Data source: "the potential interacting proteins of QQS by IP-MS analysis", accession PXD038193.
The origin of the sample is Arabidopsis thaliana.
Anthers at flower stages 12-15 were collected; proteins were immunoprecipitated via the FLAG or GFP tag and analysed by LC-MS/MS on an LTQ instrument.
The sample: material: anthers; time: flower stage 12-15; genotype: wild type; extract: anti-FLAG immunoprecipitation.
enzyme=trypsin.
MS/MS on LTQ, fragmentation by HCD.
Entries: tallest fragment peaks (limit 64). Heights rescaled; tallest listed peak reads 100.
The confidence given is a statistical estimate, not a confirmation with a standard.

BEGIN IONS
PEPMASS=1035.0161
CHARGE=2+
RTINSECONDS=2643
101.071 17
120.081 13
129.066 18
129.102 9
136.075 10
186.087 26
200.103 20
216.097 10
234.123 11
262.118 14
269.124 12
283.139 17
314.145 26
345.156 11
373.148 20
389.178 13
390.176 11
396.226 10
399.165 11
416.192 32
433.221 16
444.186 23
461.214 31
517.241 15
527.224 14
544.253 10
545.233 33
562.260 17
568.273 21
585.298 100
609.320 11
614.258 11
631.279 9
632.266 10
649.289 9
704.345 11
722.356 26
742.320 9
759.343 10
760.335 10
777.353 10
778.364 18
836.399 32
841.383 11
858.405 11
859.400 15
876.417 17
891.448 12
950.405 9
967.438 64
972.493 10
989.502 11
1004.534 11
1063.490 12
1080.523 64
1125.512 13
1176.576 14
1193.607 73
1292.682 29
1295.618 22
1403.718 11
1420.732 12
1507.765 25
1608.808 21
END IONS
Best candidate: GAANFTSQVIIMNHPGQIGN 0.99
Mods: none
Chemical formula: C89H141N27O28S
Monoisotopic mass: 2068.0160 Da
Intensity explained: 75%
Measured neutral mass: 2068.018 Da
Cleavage: one end was not made by the enzyme
Residues whose order the peaks leave open: G1-A2, P15-N20
Marked peaks:
a2	101.071
imm(F)	120.081
b2	129.066
internal-AN	186.087
b3	200.103
internal-SQ	216.097
internal-NF-CO	234.123
internal-NF	262.118
internal-PGQ	283.139
b4	314.145
internal-PGQI	396.226
a5	433.221
b5-NH3	444.186
b5	461.214
b6-H2O	544.253
b6-NH3	545.233
b6	562.260
y6-NH3	568.273
y6	585.298
b7-H2O	631.279
b7-NH3	632.266
b7	649.289
y7	722.356
b8-H2O	759.343
b8	777.353
y8	836.399
b9-H2O	858.405
b9-NH3	859.400
b9	876.417
y9-NH3	950.405
y9	967.438
b10	989.502
y10-NH3	1063.490
y10	1080.523
y11-NH3	1176.576
y11	1193.607
y12	1292.682
y13-NH3	1403.718
y13	1420.732
y14	1507.765
y15	1608.808